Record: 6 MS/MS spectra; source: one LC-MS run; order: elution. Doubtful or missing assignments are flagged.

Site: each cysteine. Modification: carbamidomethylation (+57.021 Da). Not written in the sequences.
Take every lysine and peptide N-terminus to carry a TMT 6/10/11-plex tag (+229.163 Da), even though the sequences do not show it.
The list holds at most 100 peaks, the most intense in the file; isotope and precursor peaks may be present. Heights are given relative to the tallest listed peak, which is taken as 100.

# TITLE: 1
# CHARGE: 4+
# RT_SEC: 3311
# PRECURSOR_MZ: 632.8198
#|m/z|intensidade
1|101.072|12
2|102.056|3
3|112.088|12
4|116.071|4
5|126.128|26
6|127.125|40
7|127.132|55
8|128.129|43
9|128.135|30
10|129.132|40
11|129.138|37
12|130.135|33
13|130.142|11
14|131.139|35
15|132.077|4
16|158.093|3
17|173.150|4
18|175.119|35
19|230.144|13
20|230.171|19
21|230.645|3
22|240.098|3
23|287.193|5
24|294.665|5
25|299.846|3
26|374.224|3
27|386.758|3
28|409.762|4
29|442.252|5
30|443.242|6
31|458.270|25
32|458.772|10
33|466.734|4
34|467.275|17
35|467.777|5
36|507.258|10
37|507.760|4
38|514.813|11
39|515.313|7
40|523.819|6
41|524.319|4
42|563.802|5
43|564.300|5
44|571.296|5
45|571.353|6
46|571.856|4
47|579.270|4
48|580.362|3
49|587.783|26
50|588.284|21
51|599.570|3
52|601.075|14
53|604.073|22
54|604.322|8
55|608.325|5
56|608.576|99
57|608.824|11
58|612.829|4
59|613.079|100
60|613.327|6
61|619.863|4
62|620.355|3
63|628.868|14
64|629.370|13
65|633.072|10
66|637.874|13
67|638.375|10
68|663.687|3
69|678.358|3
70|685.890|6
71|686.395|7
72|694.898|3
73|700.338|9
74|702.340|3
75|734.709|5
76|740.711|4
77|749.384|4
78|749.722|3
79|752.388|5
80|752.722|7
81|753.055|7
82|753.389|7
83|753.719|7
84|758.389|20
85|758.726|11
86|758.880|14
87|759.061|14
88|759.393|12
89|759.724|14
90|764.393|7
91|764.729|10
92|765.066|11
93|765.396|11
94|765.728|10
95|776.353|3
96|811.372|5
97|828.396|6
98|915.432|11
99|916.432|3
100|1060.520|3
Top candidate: GSS[Phospho]KDLLDNQSQEEQRR (0.95); or GS[Phospho]SKDLLDNQSQEEQRR (0.05)
The site of the modification is ambiguous.
Modifications: phosphorylation on S3
Backbone bonds with an ion: 10 of 16
From protein: Eukaryotic translation initiation factor 4 gamma 3 (Eif4g3, Q80XI3)
Organism: Mus musculus
Residues whose order the peaks leave open: S3-D5, L7-D8, S11-E13, Q15-R16
Peaks accounted for under the best match:
101.072,immonium Q
102.056,immonium E
112.088,immonium R-NH3
126.128,reporter
127.125,reporter
127.132,reporter
128.129,reporter
128.135,reporter
129.132,reporter
129.138,reporter
130.135,reporter
130.142,reporter
131.139,reporter
158.093,y1-NH3
175.119,y1
230.144,y3++
230.171,tag ion
230.645,y3++ M+1
287.193,b1
294.665,y4++
374.224,b2
442.252,y3-NH3
443.242,b3-H3PO4
458.270,b5-H3PO4++
458.772,b5-H3PO4++ M+1
466.734,y7++
507.258,b5++
507.760,b5++ M+1
514.813,b6-H3PO4++
515.313,b6-H3PO4++ M+1
563.802,b6++
564.300,b6++ M+1
571.296,y4-NH3
571.353,b7-H3PO4++
571.856,b7-H3PO4++ M+1
579.270,y9-NH3++
587.783,y9++
588.284,y9++ M+1
608.325,precursor-H3PO4++++
628.868,b8-H3PO4++
629.370,b8-H3PO4++ M+1
685.890,b9-H3PO4++
686.395,b9-H3PO4++ M+1
700.338,y5-NH3
758.389,y12++
828.396,y6-NH3
915.432,y7-NH3
916.432,y7-NH3 M+1
1060.520,y8

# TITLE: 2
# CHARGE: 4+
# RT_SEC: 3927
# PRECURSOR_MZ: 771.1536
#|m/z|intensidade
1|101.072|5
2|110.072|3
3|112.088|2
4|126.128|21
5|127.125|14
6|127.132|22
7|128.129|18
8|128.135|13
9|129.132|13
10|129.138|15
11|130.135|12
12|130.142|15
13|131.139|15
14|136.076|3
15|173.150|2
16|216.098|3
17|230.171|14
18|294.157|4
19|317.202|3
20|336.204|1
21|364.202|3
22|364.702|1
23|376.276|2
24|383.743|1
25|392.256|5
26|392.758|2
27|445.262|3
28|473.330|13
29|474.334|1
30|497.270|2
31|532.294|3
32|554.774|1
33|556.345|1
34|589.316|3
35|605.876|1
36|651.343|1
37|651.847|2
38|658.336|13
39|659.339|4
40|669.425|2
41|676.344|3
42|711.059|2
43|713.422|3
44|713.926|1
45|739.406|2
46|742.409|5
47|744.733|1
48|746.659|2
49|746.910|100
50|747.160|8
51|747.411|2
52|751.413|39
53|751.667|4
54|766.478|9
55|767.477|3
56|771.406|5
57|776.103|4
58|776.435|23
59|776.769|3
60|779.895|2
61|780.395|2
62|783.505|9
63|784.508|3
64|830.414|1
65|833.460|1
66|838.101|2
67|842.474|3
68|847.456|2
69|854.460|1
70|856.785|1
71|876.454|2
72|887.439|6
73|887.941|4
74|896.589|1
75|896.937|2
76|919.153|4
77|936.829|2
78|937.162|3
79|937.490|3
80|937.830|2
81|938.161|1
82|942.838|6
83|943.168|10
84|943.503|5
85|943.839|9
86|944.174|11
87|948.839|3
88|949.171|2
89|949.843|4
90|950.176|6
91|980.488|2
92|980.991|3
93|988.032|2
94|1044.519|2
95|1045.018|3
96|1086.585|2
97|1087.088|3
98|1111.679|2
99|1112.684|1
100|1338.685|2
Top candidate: SQSGS[Phospho]PVRYQQETNVSQLPGRPK (0.99)
Modifications: phosphorylation on S5
Backbone bonds with an ion: 13 of 22
From protein: Protein TANC2 (Tanc2, A2A690)
Organism: Mus musculus
Residues whose order the peaks leave open: P6-R8, Y9-E12, T13-N14, S16-Q17, P19-R21
Peaks accounted for:
101.072,immonium Q
112.088,immonium R-NH3
126.128,reporter
127.125,reporter
127.132,reporter
128.129,reporter
128.135,reporter
129.132,reporter
129.138,reporter
130.135,reporter
130.142,reporter
131.139,reporter
136.076,immonium Y
230.171,tag ion
317.202,b1
376.276,y1
383.743,y5-NH3++
392.256,y5++
392.758,y5++ M+1
445.262,b2
473.330,y2
474.334,y2 M+1
532.294,b3
554.774,b8++
556.345,y8++
589.316,b4
605.876,y9++
651.343,b10-H3PO4++
658.336,b5-H3PO4
659.339,b5-H3PO4 M+1
669.425,y4-NH3
713.422,y11++
713.926,y11++ M+1
746.659,precursor-H3PO4++++
766.478,y5-NH3
767.477,y5-NH3 M+1
776.103,y18+++
779.895,b12-H3PO4++
780.395,b12-H3PO4++ M+1
783.505,y5
784.508,y5 M+1
830.414,b13-H3PO4++
833.460,y13-NH3++
854.460,b7-H3PO4
887.439,b14-H3PO4++
887.941,b14-H3PO4++ M+1
896.589,y6
980.488,b16-H3PO4++
980.991,b16-H3PO4++ M+1
1044.519,b17-H3PO4++
1045.018,b17-H3PO4++ M+1
1111.679,y8
1112.684,y8 M+1

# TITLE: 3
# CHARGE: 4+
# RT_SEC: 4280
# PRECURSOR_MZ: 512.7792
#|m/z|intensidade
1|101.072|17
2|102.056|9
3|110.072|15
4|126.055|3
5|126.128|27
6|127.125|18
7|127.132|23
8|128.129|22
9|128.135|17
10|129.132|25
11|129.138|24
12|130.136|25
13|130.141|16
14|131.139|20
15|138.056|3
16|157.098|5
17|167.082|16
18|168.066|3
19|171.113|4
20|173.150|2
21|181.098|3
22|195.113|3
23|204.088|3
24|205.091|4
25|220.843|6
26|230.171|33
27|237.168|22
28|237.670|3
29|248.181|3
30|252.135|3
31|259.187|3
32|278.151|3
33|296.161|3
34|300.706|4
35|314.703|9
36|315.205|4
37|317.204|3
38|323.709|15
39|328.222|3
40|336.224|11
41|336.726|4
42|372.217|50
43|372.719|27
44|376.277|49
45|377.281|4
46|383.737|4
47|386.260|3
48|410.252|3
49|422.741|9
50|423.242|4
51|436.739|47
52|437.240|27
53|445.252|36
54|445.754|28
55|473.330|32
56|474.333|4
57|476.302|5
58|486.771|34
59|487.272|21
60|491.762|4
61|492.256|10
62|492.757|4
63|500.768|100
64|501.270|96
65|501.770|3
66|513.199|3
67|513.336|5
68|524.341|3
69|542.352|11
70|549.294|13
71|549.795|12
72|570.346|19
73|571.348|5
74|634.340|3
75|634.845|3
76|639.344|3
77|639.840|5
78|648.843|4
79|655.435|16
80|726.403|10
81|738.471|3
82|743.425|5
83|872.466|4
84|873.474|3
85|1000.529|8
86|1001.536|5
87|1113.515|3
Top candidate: RLEDEQPPTLS[Phospho]PK (0.99)
Modifications: phosphorylation on S11
Backbone bonds with an ion: 7 of 12
From protein: Calcium-activated potassium channel subunit alpha-1 (Kcnma1, Q08460)
Organism: Mus musculus
Residues whose order the peaks leave open: R1-E3, P8-S11
Peaks accounted for:
101.072,immonium Q
102.056,immonium E
126.128,reporter
127.125,reporter
127.132,reporter
128.129,reporter
128.135,reporter
129.132,reporter
129.138,reporter
130.136,reporter
130.141,reporter
131.139,reporter
195.113,internal-PP
230.171,tag ion
237.168,y2++
237.670,y2++ M+1
278.151,internal-PPT-H2O
296.161,internal-PPT
314.703,b3++
315.205,b3++ M+1
328.222,y4-H3PO4++
372.217,b4++
372.719,b4++ M+1
376.277,y1
377.281,y1 M+1
436.739,b5++
437.240,b5++ M+1
473.330,y2
474.333,y2 M+1
491.762,b6-H2O++
492.256,b6-NH3++
492.757,b6-NH3++ M+1
500.768,b6++
501.270,b6++ M+1
501.770,b6++ M+2
542.352,y3-H3PO4
549.294,b7++
549.795,b7++ M+1
639.344,b9-H2O++
655.435,y4-H3PO4
726.403,b4-NH3
743.425,b4
872.466,b5
873.474,b5 M+1
1000.529,b6
1001.536,b6 M+1

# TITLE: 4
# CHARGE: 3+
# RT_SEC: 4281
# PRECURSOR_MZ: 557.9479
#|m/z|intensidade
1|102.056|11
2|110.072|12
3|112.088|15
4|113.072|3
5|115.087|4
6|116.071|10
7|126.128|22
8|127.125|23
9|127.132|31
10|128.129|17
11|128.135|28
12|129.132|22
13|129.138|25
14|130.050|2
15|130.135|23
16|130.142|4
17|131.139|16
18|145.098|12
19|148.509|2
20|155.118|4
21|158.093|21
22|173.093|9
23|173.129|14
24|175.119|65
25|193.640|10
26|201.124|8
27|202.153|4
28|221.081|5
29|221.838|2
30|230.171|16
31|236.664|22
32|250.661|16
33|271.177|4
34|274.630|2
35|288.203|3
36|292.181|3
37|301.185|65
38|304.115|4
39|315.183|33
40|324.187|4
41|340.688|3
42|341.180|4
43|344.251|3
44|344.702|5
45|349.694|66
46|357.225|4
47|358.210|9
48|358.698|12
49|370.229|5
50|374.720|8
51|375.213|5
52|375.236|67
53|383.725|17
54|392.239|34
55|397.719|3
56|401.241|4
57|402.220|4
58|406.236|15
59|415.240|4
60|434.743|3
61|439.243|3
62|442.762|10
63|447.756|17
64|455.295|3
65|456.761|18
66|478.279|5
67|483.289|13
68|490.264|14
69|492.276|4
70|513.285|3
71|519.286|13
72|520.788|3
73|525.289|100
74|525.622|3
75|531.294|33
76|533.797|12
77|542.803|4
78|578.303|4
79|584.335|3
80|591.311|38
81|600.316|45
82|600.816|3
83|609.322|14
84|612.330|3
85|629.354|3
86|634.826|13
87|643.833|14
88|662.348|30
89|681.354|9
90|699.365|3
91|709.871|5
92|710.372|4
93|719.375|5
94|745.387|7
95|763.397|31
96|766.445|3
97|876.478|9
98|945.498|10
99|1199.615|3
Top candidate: RNES[Phospho]LTATDSLR (0.99)
Modifications: phosphorylation on S4
Backbone bonds with an ion: 11 of 11
From protein: SH3 and PX domain-containing protein 2A (Sh3pxd2a, O89032)
Organism: Mus musculus
Residues whose order the peaks leave open: none
Peaks accounted for:
102.056,immonium E
112.088,immonium R-NH3
126.128,reporter
127.125,reporter
127.132,reporter
128.129,reporter
128.135,reporter
129.132,reporter
129.138,reporter
130.135,reporter
130.142,reporter
131.139,reporter
145.098,internal-TA-CO
158.093,y1-NH3
173.093,internal-TA
173.129,internal-SL-CO
175.119,y1
193.640,b1++
201.124,internal-SL
230.171,tag ion
250.661,b2++
271.177,y2-NH3
288.203,y2
304.115,internal-TDS
315.183,b3++
349.694,b4-H3PO4++
357.225,y3-H2O
358.210,y3-NH3
375.236,y3
406.236,b5-H3PO4++
456.761,b6-H3PO4++
483.289,b2-NH3
490.264,y4
492.276,b7-H3PO4++
525.289,precursor-H3PO4+++
525.622,precursor-H3PO4+++ M+1
542.803,b8-H3PO4++
591.311,y5
600.316,b9-H3PO4++
600.816,b9-H3PO4++ M+1
612.330,b3-NH3
629.354,b3
643.833,b10-H3PO4++
662.348,y6
745.387,y7-H2O
763.397,y7
876.478,y8
945.498,y9-H3PO4
1199.615,b9-H3PO4

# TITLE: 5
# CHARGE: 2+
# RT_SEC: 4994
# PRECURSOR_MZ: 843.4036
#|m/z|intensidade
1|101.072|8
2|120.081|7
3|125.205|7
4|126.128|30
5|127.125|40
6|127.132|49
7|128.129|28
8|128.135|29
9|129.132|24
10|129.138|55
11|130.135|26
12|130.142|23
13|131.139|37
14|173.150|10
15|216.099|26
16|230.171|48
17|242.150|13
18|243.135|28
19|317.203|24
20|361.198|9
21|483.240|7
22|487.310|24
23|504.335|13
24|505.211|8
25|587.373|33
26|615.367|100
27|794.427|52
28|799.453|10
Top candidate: SLGQPSSS[Phospho]TAGGSQL (0.30); or SLGQPSS[Phospho]STAGGSQL (0.25); or SLGQPSSSTAGGS[Phospho]QL (0.15); or SLGQPSSST[Phospho]AGGSQL (0.15); or none of these (0.15)
The site of the modification is ambiguous.
From protein: Syntaphilin (Snph, Q80U23)
Organism: Mus musculus
Peaks accounted for under the best match:
101.072,immonium Q
126.128,reporter
127.125,reporter
127.132,reporter
128.129,reporter
128.135,reporter
129.132,reporter
129.138,reporter
130.135,reporter
130.142,reporter
131.139,reporter
216.099,internal-SQ
230.171,tag ion
242.150,y2-H2O
243.135,y2-NH3
317.203,b1
487.310,b3
587.373,a4
615.367,b4
794.427,precursor-H3PO4++
799.453,b6

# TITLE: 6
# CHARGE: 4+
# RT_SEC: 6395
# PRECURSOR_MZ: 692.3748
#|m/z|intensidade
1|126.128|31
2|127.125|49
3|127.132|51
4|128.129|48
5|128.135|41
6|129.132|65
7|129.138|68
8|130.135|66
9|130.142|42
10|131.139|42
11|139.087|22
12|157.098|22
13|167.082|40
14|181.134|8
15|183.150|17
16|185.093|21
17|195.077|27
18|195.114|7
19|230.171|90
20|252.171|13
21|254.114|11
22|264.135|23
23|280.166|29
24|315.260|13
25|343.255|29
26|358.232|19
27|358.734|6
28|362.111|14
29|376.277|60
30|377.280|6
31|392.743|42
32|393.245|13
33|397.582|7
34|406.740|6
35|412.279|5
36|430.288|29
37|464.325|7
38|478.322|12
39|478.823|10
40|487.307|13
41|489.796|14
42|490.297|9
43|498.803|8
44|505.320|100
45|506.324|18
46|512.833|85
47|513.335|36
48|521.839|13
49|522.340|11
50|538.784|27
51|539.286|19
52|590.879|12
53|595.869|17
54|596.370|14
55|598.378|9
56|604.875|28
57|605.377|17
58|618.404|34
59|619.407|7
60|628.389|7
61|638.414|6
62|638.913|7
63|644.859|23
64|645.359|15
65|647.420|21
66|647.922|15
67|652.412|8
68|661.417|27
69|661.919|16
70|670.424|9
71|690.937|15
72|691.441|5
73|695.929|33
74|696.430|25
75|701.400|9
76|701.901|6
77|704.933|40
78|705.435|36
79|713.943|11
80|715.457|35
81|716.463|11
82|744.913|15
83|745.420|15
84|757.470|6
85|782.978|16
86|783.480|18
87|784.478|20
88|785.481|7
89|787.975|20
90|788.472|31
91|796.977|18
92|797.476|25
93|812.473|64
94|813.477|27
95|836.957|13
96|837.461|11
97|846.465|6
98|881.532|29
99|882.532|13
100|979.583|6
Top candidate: LSPAKS[Phospho]PSLSPSPPS[Phospho]PIEK (0.85); or LSPAKSPSLS[Phospho]PSPPS[Phospho]PIEK (0.10)
The site of the modification is ambiguous.
Modifications: phosphorylation on S6 and phosphorylation on S15
Backbone bonds with an ion: 9 of 18
From protein: Microtubule-associated protein 1B (Map1b, P14873)
Organism: Mus musculus
Residues whose order the peaks leave open: P3-A4, S6-S12, P13-S15
Peaks accounted for under the best match:
126.128,reporter
127.125,reporter
127.132,reporter
128.129,reporter
128.135,reporter
129.132,reporter
129.138,reporter
130.135,reporter
130.142,reporter
131.139,reporter
157.098,internal-SP-CO
167.082,internal-SP-H2O
185.093,internal-SP
195.114,internal-PP
230.171,tag ion
315.260,a1
343.255,b1
358.232,y4++
358.734,y4++ M+1
362.111,internal-PPS[Phospho]
376.277,y1
377.280,y1 M+1
392.743,y5-H3PO4++
393.245,y5-H3PO4++ M+1
412.279,b2-H2O
430.288,b2
478.322,b5++
478.823,b5++ M+1
487.307,y2-H2O
489.796,y7-H3PO4++
490.297,y7-H3PO4++ M+1
505.320,y2
506.324,y2 M+1
512.833,b6-H3PO4++
513.335,b6-H3PO4++ M+1
538.784,y7++
539.286,y7++ M+1
598.378,b4
604.875,b8-H3PO4++
605.377,b8-H3PO4++ M+1
618.404,y3
619.407,y3 M+1
644.859,b8-H2O++
645.359,b8-H2O++ M+1
661.417,b9-H3PO4++
661.919,b9-H3PO4++ M+1
701.400,b9-H2O++
701.901,b9-H2O++ M+1
704.933,b10-H3PO4++
705.435,b10-H3PO4++ M+1
715.457,y4
716.463,y4 M+1
744.913,b10-H2O++
745.420,b10-H2O++ M+1
784.478,y5-H3PO4
785.481,y5-H3PO4 M+1
796.977,b12-H3PO4++
797.476,b12-H3PO4++ M+1
836.957,b12-H2O++
837.461,b12-H2O++ M+1
881.532,y6-H3PO4
882.532,y6-H3PO4 M+1

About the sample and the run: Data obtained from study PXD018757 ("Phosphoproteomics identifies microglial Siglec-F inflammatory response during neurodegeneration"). The sample is from Mus musculus. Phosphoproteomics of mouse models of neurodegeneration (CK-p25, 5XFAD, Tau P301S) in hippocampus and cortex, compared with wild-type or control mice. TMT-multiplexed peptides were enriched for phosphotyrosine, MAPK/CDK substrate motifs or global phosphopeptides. Experimental condition: method: TMT labelled, phosphopeptide enrichment, LC-MS/MS. The enzyme used for digestion was trypsin. Method used for fragmentation: HCD.